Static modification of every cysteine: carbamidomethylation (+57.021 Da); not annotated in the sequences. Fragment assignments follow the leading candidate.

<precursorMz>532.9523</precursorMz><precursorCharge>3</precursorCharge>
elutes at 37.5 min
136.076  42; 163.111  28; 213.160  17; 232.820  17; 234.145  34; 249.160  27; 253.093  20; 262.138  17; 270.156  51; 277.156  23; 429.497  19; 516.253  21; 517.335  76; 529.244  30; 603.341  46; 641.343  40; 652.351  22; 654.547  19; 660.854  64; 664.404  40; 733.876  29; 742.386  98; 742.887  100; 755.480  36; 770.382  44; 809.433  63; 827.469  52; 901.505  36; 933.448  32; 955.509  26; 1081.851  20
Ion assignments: [(234.145, "y2"), (517.335, "y5"), (664.404, "y6"), (827.469, "y7"), (603.341, "y10^2+"), (660.854, "y11^2+"), (742.386, "y12^2+"), (277.156, "b2"), (529.244, "b4"), (770.382, "b6"), (933.448, "b7"), (733.876, "y12-NH3^2+"), (249.160, "a2"), (253.093, "internal N[Deamidated]H"), (136.076, "imm. Y"), (742.887, "y12^2+ isotope")]
Top candidate: LYN[Deamidated]HLQYFGLLSK (90%); LYNHLQ[Deamidated]YFGLLSK (10%)
Positional isomers that this scan does not fully resolve.
Chemical formula: C77H113N17O20; Theoretical neutral mass: 1595.8348 Da; Error: +0.2 ppm; Intensity explained: 64%; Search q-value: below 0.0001; Protein: Formate hydrogenlyase subunit 5 (hycE, A0A0D8FQX4); Residues: 250-262; Taxon: Ferrimicrobium acidiphilum; Neutral mass: 1595.835 Da; Stretches of unproven order: L5-Q6, G9-L11, S12-K13

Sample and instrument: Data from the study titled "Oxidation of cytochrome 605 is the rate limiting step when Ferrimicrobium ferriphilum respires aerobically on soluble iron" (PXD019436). Sample origin: Ferrimicrobium acidiphilum DSM 19497. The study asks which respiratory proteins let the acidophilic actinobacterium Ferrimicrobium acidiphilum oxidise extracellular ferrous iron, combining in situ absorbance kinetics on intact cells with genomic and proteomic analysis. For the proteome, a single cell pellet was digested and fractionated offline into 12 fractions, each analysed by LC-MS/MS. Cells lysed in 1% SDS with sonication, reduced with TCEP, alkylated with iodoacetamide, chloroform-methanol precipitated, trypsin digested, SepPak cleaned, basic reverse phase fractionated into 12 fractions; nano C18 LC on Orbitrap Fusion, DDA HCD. Sample details: strain: DSM 19497; material: cells. Digestion was done with trypsin. Fragmentation by HCD; spectra measured on Orbitrap Fusion.